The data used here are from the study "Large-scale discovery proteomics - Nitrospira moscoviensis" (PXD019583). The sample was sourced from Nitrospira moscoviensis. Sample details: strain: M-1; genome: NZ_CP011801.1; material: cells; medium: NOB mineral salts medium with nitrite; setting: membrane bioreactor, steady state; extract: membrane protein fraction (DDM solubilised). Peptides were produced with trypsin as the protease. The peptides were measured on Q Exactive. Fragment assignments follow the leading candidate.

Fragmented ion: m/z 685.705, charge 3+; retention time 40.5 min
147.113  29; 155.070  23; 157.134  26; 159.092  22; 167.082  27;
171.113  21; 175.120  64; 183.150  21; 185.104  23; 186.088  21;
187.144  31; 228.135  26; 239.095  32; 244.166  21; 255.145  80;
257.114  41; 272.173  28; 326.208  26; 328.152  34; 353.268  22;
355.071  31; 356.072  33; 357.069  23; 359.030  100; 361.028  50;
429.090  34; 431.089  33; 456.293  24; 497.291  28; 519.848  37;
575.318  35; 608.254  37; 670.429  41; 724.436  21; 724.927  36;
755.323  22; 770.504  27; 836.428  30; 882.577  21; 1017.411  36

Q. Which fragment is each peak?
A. 175.120 -> y1 +R, 272.173 -> y2 +P, 456.293 -> y4 +AL, 670.429 -> y6 +TL, 882.577 -> y8 +LV, 519.848 -> y9(2+) +R, 724.436 -> y12(2+) +FFD, 185.104 -> b1 +(fo)-R, 608.254 -> b4 +MYE, 755.323 -> b5 +F, 1017.411 -> b7 +FD, 255.145 -> y2-NH3

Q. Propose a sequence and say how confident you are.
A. (fo)-RMYEFFDRLVTLALPR (85%)

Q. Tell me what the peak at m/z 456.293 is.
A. For m/z 456.293, the assignment is y4: the last 4 residues (ALPR), charge 1+.

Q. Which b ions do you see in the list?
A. b1, b4, b5 and b7.